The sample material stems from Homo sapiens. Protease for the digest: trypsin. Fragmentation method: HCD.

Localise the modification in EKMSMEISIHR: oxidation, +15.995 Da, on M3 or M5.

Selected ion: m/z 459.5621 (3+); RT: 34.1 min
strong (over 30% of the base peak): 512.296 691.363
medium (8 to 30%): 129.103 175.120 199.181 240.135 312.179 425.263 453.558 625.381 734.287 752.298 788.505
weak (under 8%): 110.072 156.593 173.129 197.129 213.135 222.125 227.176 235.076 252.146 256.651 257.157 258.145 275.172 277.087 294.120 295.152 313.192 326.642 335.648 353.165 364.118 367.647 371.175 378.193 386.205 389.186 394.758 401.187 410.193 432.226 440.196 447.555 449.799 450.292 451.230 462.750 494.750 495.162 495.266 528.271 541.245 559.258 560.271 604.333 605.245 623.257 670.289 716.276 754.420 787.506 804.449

For b3 at 389.186, y7++ at 451.230 and y8++ at 494.750, M5 gives a match and placement on M3 gives none. Answer: M5 (EKMSM[+15.9949]EISIHR).

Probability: 99%
Assigned peaks: 175.120 is y1; 312.179 is y2; 156.593 is y2++; 425.263 is y3; 213.135 is y3++; 512.296 is y4; 256.651 is y4++; 625.381 is y5; 313.192 is y5++; 754.420 is y6; 451.230 is y7++; 494.750 is y8++; 560.271 is y9++; 258.145 is b2; 389.186 is b3; 623.257 is b5; 752.298 is b6; 295.152 is y2-NH3; 495.266 is y4-NH3; 462.750 is y8-CH4SO++; 528.271 is y9-CH4SO++; 240.135 is b2-H2O; 371.175 is b3-H2O; 559.258 is b5-CH4SO; 605.245 is b5-H2O; 734.287 is b6-H2O; 367.647 is b6-H2O++; 453.558 is precursor-H2O+++; 235.076 is int. SM[+15.9949]; 277.087 is int. M[+15.9949]E; 364.118 is int. SM[+15.9949]E; 495.162 is int. MSM[+15.9949]E; 110.072 is H immonium